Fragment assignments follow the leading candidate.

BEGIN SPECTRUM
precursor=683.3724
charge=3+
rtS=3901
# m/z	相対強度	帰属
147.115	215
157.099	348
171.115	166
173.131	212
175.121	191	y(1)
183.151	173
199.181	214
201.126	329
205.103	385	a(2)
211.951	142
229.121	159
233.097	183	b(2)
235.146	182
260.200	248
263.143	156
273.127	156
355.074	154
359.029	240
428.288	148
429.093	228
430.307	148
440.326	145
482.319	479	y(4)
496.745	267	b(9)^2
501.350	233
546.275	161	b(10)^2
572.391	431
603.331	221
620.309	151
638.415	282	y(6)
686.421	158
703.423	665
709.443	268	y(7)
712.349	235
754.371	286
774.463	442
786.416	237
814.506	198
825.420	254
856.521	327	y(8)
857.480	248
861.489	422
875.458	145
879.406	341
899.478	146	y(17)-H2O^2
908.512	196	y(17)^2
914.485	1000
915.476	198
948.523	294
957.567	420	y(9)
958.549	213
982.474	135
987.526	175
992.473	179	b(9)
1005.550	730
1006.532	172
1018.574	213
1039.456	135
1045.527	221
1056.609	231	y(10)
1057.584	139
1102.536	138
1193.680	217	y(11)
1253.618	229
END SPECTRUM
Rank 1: TMEGVHTVHVTFAGVPIPR
How sure: 0.90
Theoretical neutral mass: 2047.0673 Da | Mass error: +13.7 ppm | Intensity explained: 24% | Cleavages seen: 9 of 18 | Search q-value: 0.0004 | Residues the ladder does not order: T1-M2, E3-V8, G14-V15, P16-P18

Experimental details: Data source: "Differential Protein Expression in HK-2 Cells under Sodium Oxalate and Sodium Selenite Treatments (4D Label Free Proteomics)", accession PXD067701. Sampled organism(s): Homo sapiens. Sample details: strain: HK-2; material: cells; treatment: sodium oxalate. enzyme=trypsin. For these measurements the instrument was Q Exactive and fragmentation was done by HCD.